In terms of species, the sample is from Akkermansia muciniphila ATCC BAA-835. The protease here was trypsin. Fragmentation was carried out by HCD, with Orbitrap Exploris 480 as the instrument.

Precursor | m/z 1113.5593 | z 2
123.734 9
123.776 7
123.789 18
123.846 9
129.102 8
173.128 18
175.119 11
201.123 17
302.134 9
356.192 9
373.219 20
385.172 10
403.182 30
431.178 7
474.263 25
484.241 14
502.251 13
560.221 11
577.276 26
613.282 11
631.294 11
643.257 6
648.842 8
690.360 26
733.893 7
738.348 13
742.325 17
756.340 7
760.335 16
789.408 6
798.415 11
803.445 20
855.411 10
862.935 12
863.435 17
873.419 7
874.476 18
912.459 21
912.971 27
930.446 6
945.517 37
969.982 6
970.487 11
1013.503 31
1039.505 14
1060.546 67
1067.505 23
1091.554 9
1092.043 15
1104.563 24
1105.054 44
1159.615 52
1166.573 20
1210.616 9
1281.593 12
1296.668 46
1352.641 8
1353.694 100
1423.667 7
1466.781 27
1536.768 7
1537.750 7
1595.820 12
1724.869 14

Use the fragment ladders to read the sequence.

The neutral mass is 2225.104 Da for the 2+ precursor at m/z 1113.5593.

The y series goes from the C-terminus, and its starting value is water plus a proton (19.018):
y1 175.119: +156.101 = R
y3 373.219: +198.100 = a gap, perhaps P + T
y4 474.263: +101.044 = T
y5 577.276: +103.013 = C
y6 690.360: +113.084 = L/I
y7 803.445: +113.085 = L/I
y8 874.476: +71.031 = A
y9 945.517: +71.041 = A
y10 1060.546: +115.029 = D
y11 1159.615: +99.069 = V
y12 1296.668: +137.053 = H
y13 1353.694: +57.026 = G
y14 1466.781: +113.087 = L/I
y15 1595.820: +129.039 = E
y16 1724.869: +129.049 = E
Interval from the last y ion to the full peptide (MH+): 501.24 = a gap, left open

b series read N-terminus first; origin at a proton (1.007):
b2 201.123: +200.116 = a gap, perhaps L/I + S, or T + V
b4 403.182: +202.059 = a gap, perhaps A + M, or C + V, or D + S
b5 502.251: +99.069 = V
b6 631.294: +129.043 = E
b7 760.335: +129.041 = E
b8 873.419: +113.084 = L/I
b9 930.446: +57.027 = G
b10 1067.505: +137.059 = H
b11 1166.573: +99.068 = V
b12 1281.593: +115.020 = D
b13 1352.641: +71.048 = A
b14 1423.667: +71.026 = A

Together the steps give <200.116><202.059>VEELGHVDAALLCT<198.100>R, with each open stretch written as its mass. Any L could be I.

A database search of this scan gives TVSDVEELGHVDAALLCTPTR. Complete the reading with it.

TV weighs 200.116, for the gap of 200.116.
SD weighs 202.059, for the gap of 202.059.
PT weighs 198.100, for the gap of 198.100.
The peptide's calculated mass is 2225.100 Da.

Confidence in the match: 0.99
Assigned peaks: 173.13 is a2; 175.12 is y1; 201.12 is b2; 302.13 is int. VSD; 356.19 is y3-NH3; 373.22 is y3; 385.17 is b4-H2O; 403.18 is b4; 431.18 is int. SDVE; 474.26 is y4; 484.24 is b5-H2O; 502.25 is b5; 577.28 is y5; 613.28 is b6-H2O; 631.29 is b6; 648.84 is y12 2+; 690.36 is y6; 733.89 is y14 2+; 742.33 is b7-H2O; 760.34 is b7; 789.41 is y15-H2O 2+; 798.42 is y15 2+; 803.45 is y7; 855.41 is b8-H2O; 862.94 is y16 2+; 863.44 is y16 2+ isotope; 873.42 is b8; 874.48 is y8; 930.45 is b9; 945.52 is y9; 969.98 is y18 2+; 970.49 is y18 2+ isotope; 1013.50 is y19 2+; 1039.51 is a10; 1060.55 is y10; 1067.51 is b10; 1105.05 is precursor-NH3 2+; 1159.62 is y11; 1166.57 is b11; 1281.59 is b12; 1296.67 is y12; 1352.64 is b13; 1353.69 is y13; 1423.67 is b14; 1466.78 is y14; 1595.82 is y15; 1724.87 is y16